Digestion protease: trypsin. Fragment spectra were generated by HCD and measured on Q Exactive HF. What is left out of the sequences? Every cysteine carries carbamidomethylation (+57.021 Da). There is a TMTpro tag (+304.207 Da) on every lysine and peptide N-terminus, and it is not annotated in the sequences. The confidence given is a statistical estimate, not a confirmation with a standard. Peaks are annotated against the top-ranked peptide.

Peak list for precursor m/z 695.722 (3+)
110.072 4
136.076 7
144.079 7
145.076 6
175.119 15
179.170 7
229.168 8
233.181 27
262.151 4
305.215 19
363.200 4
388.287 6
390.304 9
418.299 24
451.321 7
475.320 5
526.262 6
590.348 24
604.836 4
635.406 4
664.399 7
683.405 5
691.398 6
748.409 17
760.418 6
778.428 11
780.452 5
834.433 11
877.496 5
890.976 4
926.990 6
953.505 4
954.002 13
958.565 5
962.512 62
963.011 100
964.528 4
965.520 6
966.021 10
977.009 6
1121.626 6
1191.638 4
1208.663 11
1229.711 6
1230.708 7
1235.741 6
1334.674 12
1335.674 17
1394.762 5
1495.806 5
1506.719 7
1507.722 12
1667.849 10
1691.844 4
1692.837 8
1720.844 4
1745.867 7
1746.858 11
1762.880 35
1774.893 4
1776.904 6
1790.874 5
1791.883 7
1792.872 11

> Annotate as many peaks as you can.
imm(Y) (136.076); y1+ (175.119); y2+ (262.151); whole tag (305.215); y3+ (363.200); a1+ (390.304); b1+ (418.299); b2+ (475.320); y4+ (526.262); b3+ (590.348); y7++ (604.836); SYK internal (683.405); b4+ (691.398); y10++ (748.409); b5-H2O+ (760.418); b5+ (778.428); b9++ (780.452); y12++ (834.433); b6+ (877.496); y5+ (958.565); b7+ (964.528); y6+ (1121.626); y7-NH3+ (1191.638); y7+ (1208.663); y9+ (1394.762); y10+ (1495.806); y12+ (1667.849)

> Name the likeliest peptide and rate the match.
1. IGDTSVSYKYTSR (confidence 0.99)